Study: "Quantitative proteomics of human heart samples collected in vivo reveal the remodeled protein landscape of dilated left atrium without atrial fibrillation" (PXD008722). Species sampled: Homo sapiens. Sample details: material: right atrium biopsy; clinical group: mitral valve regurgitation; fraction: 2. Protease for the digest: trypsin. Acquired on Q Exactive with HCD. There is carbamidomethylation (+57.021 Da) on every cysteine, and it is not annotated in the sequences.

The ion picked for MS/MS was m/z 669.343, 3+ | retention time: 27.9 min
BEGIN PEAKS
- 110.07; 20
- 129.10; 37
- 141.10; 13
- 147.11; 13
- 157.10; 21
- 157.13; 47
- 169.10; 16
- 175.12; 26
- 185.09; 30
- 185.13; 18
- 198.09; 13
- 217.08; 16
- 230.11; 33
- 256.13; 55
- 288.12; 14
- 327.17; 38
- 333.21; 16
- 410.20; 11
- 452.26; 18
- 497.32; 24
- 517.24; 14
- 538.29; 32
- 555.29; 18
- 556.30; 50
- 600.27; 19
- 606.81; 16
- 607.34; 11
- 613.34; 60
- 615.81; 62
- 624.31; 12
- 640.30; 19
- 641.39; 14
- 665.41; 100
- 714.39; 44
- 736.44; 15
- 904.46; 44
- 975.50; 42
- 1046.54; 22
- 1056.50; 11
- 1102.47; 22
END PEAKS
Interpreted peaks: [(110.07, "imm(H)"), (141.10, "a2"), (169.10, "b2"), (175.12, "y1"), (333.21, "y6^2"), (497.32, "y4"), (600.27, "b12^2"), (665.41, "y6"), (736.44, "y7"), (1102.47, "b11")]
Suggested sequence: APATHTSYSEGPAAPAPKPR [high, 90%]
Theoretical neutral mass: 2005.0017 Da
Share of listed intensity explained: 24%
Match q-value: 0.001
Protein: LIM domain-binding protein 3 (LDB3, O75112)
Species: Homo sapiens
Neutral mass: 2005.007 Da
Order not fixed by the main ion series: A1-P2, A3-G11, P15-A16, P17-P19